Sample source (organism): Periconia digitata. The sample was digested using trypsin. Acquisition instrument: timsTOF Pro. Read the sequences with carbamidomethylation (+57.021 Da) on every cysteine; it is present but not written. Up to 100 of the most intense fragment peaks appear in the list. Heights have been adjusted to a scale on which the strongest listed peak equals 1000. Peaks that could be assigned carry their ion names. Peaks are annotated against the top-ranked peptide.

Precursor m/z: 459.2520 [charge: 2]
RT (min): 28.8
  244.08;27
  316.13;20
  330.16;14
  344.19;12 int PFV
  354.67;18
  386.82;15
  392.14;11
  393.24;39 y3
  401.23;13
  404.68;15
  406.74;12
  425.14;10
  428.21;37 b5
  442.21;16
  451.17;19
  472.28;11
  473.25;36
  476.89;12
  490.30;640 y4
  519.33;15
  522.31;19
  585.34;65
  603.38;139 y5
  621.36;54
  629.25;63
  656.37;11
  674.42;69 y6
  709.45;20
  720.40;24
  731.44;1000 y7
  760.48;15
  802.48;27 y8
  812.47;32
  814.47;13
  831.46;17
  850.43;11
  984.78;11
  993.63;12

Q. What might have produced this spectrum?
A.
1) DAGAIPFVK [0.99]

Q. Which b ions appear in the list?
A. b5.